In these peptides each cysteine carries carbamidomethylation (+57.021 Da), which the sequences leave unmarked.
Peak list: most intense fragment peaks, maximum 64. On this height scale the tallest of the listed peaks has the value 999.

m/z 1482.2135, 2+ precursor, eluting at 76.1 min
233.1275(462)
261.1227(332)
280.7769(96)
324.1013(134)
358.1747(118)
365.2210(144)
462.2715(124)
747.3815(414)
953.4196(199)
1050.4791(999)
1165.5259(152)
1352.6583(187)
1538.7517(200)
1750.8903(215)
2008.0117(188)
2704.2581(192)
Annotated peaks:
- 747.3815: y7
- 1050.4791: y10 +SSE
- 1165.5259: y11 +D
- 1538.7517: y14 +FLI
- 1750.8903: y16 +IV
- 2008.0117: y19 +AAD
- 261.1227: b2 +YP
- 358.1747: b3 +P
- 233.1275: a2
- 365.2210: internal PPAV
- 462.2715: internal PPPAV
Rank 1: YPPPAVESDAADIVFLIDSSEGVRPDGF [0.90]
Monoisotopic mass: 2962.4236 Da
Mass error: -3.8 ppm
Matched intensity: 81%
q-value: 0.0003
Protein: Collagen alpha-3(VI) chain (COL6A3, P12111)
Residues: 1425-1452
Peptide ends: one end was not made by the enzyme

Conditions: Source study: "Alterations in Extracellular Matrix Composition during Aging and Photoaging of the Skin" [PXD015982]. Organism: Homo sapiens. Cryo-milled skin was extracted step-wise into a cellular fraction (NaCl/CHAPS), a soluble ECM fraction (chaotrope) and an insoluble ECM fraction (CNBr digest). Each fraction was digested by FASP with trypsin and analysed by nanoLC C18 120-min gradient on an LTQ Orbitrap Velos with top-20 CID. Sample details: material: skin, hip. Protein cleavage by trypsin. The peptides were measured on LTQ Orbitrap Velos.